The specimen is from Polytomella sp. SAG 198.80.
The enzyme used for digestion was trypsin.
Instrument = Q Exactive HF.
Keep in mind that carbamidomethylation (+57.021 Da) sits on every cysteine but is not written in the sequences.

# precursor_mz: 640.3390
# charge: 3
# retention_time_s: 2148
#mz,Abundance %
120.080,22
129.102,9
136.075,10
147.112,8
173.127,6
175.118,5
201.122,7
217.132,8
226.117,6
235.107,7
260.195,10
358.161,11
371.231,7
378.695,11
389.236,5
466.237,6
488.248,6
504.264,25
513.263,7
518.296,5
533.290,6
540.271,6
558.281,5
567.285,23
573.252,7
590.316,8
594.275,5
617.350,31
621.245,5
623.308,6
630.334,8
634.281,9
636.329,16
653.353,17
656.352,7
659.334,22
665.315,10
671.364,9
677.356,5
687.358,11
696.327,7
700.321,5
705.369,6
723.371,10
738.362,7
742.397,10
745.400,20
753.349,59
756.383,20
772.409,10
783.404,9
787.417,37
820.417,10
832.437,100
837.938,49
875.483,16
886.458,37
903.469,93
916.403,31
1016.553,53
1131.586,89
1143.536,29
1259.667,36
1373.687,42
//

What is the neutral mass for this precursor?
1917.995 Da = 3 × (m/z − 1.00728).

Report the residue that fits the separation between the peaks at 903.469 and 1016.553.
The gap is 113.084, which matches leucine or isoleucine (L/I), residue mass 113.084.

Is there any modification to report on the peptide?
No, nothing to report.

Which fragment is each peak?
[(120.080, "Imm-F"), (129.102, "y1-H2O"), (147.112, "y1"), (173.127, "int(SI-CO)"), (201.122, "int(SI)"), (217.132, "a2"), (260.195, "y2"), (371.231, "y3-H2O"), (389.236, "y3"), (504.264, "y4"), (513.263, "int(PTSIN)"), (617.350, "y5"), (630.334, "y11++"), (687.358, "y12++"), (745.400, "y6"), (787.417, "y14++"), (832.437, "y7"), (837.938, "y15++"), (886.458, "y16++"), (903.469, "b8"), (1016.553, "b9"), (1131.586, "y10"), (1259.667, "y11")]

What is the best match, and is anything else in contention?
FPTSINKDLASQIDEIK
Confidence in the match: near certain

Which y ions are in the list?
y1, y2, y3, y4, y5, y6, y7, y10, y11, y12, y14, y15 and y16.

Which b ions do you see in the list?
b8 and b9.